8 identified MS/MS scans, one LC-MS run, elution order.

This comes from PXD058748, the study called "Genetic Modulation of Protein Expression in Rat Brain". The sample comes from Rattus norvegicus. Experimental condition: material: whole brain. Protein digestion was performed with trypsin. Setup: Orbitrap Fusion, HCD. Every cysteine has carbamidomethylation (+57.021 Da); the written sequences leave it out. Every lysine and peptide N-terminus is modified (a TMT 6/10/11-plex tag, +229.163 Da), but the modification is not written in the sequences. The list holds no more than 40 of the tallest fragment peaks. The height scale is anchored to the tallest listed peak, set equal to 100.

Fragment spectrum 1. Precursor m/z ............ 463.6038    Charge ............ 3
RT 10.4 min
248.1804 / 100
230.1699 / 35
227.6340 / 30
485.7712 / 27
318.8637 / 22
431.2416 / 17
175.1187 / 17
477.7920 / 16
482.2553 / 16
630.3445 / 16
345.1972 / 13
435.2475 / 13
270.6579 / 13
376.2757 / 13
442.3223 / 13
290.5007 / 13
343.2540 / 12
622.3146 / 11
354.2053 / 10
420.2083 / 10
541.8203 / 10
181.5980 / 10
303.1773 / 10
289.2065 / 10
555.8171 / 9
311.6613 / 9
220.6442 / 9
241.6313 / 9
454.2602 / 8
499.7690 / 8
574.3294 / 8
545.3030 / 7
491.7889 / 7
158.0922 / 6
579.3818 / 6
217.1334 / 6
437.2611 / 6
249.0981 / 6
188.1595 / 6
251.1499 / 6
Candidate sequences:
1. IVHQHLEQR: 90%
From protein: Ermin (Ermn, Q5RJL0) | Residues whose order the peaks leave open: Q4-H5, L6-E7
Explained peaks: 158.0922 (y1-NH3) | 175.1187 (y1) | 230.1699 (intact tag) | 303.1773 (y2) | 343.2540 (b1) | 442.3223 (b2) | 545.3030 (y4) | 579.3818 (b3)

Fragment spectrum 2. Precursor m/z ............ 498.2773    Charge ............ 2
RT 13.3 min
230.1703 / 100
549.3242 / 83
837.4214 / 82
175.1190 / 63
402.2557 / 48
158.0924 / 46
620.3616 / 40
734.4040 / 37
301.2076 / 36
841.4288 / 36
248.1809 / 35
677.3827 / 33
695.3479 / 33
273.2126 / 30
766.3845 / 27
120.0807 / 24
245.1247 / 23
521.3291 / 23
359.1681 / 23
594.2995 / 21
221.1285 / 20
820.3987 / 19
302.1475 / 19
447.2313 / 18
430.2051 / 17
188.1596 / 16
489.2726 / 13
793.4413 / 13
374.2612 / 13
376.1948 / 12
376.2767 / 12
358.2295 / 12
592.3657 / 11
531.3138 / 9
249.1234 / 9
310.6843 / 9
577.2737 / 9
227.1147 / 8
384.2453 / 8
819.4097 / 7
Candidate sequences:
1. ATFAGGSR: 99%
From protein: Furry-like protein (Fry, C0IXW6) | Residues whose order the peaks leave open: none
Explained peaks: 120.0807 (Imm-F) | 158.0924 (y1-NH3) | 175.1190 (y1) | 221.1285 (int TF-CO) | 230.1703 (intact tag) | 245.1247 (y2-NH3) | 249.1234 (int TF) | 273.2126 (a1) | 301.2076 (b1) | 302.1475 (y3-NH3) | 359.1681 (y4-NH3) | 374.2612 (a2) | 376.1948 (y4) | 384.2453 (b2-H2O) | 402.2557 (b2) | 430.2051 (y5-NH3) | 447.2313 (y5) | 489.2726 (precursor-H2O 2+) | 521.3291 (a3) | 531.3138 (b3-H2O) | 549.3242 (b3) | 577.2737 (y6-NH3) | 592.3657 (a4) | 594.2995 (y6) | 620.3616 (b4) | 677.3827 (b5) | 695.3479 (y7) | 734.4040 (b6)

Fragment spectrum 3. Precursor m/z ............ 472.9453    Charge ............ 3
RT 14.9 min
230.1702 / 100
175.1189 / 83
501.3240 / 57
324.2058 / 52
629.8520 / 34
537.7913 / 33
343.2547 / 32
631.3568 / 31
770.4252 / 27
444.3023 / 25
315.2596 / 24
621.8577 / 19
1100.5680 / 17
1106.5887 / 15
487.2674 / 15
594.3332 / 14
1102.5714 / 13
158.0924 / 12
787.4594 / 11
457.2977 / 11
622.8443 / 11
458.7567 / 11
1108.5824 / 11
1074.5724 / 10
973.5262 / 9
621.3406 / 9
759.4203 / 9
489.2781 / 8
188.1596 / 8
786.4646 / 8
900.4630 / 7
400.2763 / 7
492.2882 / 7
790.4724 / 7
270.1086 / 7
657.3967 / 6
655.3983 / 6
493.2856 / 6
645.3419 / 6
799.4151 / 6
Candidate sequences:
1. LTGPGDKDR: 99%
Residues whose order the peaks leave open: P4-G5, K7-D8
Explained peaks: 158.0924 (y1-NH3) | 175.1189 (y1) | 230.1702 (intact tag) | 270.1086 (int PGD) | 315.2596 (a1) | 324.2058 (y3 2+) | 343.2547 (b1) | 444.3023 (b2) | 458.7567 (y6 2+) | 487.2674 (y7 2+) | 501.3240 (b3) | 537.7913 (y8 2+) | 621.8577 (b8 2+) | 645.3419 (int GDKD) | 655.3983 (b5) | 770.4252 (b6) | 973.5262 (y7) | 1074.5724 (y8)

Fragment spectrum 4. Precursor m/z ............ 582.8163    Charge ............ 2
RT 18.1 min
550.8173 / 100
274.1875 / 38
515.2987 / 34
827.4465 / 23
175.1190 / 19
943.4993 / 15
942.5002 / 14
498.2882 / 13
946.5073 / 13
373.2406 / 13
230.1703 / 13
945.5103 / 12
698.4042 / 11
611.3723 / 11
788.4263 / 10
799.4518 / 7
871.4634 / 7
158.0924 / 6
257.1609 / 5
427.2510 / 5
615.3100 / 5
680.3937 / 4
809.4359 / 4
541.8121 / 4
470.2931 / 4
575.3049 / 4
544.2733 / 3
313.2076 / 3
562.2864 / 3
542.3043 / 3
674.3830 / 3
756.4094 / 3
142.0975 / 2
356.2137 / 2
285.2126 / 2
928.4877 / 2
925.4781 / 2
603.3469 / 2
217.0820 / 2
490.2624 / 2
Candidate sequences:
1. M[Oxidation]NALSEVR: 99%
Residues whose order the peaks leave open: S5-E6
Explained peaks: 158.0924 (y1-NH3) | 175.1190 (y1) | 230.1703 (intact tag) | 257.1609 (y2-NH3) | 274.1875 (y2) | 427.2510 (b2-CH4SO) | 490.2624 (y4) | 498.2882 (b3-CH4SO) | 544.2733 (b3-H2O) | 550.8173 (precursor-CH4SO 2+) | 562.2864 (b3) | 603.3469 (y5) | 611.3723 (b4-CH4SO) | 674.3830 (y6) | 698.4042 (b5-CH4SO) | 788.4263 (y7) | 827.4465 (b6-CH4SO)

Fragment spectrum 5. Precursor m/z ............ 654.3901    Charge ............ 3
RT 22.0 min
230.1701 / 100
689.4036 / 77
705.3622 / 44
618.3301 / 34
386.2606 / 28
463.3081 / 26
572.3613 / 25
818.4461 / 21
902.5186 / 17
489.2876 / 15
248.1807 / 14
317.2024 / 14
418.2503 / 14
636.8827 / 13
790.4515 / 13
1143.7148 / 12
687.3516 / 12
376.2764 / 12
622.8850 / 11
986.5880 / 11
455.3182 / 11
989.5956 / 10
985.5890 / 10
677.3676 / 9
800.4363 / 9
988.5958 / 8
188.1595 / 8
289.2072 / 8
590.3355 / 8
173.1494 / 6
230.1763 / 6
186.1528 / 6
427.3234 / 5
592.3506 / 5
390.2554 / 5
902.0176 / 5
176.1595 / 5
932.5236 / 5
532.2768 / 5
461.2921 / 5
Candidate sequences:
1. STAESLPKPESK: 99%
From protein: Oxysterol-binding protein (Osbp2, D3ZHG4) | Residues whose order the peaks leave open: P7-K8
Explained peaks: 230.1701 (intact tag) | 289.2072 (a1) | 317.2024 (b1) | 376.2764 (y1) | 390.2554 (a2) | 418.2503 (b2) | 427.3234 (int PK-CO) | 455.3182 (int PK) | 461.2921 (a3) | 463.3081 (y2) | 489.2876 (b3) | 572.3613 (y6 2+) | 590.3355 (a4) | 592.3506 (y3) | 618.3301 (b4) | 636.8827 (b8 2+) | 677.3676 (a5) | 687.3516 (b5-H2O) | 689.4036 (y4) | 705.3622 (b5) | 790.4515 (a6) | 800.4363 (b6-H2O) | 818.4461 (b6) | 1143.7148 (y6)

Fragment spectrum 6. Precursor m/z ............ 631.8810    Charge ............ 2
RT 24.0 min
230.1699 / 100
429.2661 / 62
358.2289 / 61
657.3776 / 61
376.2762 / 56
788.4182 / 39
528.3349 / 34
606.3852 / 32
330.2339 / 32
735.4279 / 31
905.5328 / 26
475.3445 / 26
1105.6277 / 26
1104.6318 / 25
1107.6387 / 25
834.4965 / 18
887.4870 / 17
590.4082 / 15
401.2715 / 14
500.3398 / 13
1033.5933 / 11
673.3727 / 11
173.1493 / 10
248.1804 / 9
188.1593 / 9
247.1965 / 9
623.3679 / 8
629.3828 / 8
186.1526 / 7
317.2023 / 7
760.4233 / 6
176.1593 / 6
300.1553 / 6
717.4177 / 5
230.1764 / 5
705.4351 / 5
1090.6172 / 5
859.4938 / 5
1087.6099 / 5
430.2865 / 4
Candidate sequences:
1. QAVEMVK: 99%
From protein: Heat shock 70 kDa protein 13 (Hspa13, O35162) | Residues whose order the peaks leave open: none
Explained peaks: 230.1699 (intact tag) | 300.1553 (int AVE) | 330.2339 (a1) | 358.2289 (b1) | 376.2762 (y1) | 401.2715 (a2) | 429.2661 (b2) | 475.3445 (y2) | 500.3398 (a3) | 528.3349 (b3) | 606.3852 (y3) | 623.3679 (precursor-NH3 2+) | 629.3828 (a4) | 657.3776 (b4) | 717.4177 (y4-H2O) | 735.4279 (y4) | 760.4233 (a5) | 788.4182 (b5) | 834.4965 (y5) | 859.4938 (a6) | 887.4870 (b6) | 905.5328 (y6)

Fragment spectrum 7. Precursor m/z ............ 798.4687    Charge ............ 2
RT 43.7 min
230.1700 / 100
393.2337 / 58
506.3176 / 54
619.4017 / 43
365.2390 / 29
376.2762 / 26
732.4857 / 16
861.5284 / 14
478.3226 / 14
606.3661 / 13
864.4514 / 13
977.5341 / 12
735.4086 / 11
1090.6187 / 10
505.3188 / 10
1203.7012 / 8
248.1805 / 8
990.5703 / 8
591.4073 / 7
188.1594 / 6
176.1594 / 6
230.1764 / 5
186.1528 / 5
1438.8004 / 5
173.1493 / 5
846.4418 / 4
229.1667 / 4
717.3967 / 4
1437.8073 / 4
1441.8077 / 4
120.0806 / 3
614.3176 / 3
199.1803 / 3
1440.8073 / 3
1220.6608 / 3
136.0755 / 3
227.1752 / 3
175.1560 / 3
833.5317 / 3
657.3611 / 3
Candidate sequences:
1. YLLLEETEK: 99%
Residues whose order the peaks leave open: none
Explained peaks: 136.0755 (Imm-Y) | 199.1803 (int LL-CO) | 227.1752 (int LL) | 230.1700 (intact tag) | 365.2390 (a1) | 376.2762 (y1) | 393.2337 (b1) | 478.3226 (a2) | 505.3188 (y2) | 506.3176 (b2) | 591.4073 (a3) | 606.3661 (y3) | 619.4017 (b3) | 717.3967 (y4-H2O) | 732.4857 (b4) | 735.4086 (y4) | 833.5317 (a5) | 846.4418 (y5-H2O) | 861.5284 (b5) | 864.4514 (y5) | 977.5341 (y6) | 990.5703 (b6) | 1090.6187 (y7) | 1203.7012 (y8) | 1220.6608 (b8)

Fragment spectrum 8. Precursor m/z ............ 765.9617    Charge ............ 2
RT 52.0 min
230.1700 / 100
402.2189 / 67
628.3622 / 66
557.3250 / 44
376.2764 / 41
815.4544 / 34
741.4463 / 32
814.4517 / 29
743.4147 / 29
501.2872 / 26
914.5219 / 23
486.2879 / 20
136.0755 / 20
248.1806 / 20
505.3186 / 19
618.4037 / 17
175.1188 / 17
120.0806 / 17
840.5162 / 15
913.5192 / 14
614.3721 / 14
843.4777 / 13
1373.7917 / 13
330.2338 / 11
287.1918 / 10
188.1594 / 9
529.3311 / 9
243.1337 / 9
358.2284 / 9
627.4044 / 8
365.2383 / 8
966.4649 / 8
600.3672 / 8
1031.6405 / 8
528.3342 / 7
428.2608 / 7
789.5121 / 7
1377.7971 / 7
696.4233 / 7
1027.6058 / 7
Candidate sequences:
1. GDVLEAVLEK: 99%
From protein: Reticulon-3 (Rtn3, Q6RJR6) | Residues whose order the peaks leave open: none
Explained peaks: 230.1700 (intact tag) | 287.1918 (b1) | 376.2764 (y1) | 402.2189 (b2) | 501.2872 (b3) | 505.3186 (y2) | 614.3721 (b4) | 618.4037 (y3) | 743.4147 (b5) | 814.4517 (b6) | 913.5192 (b7)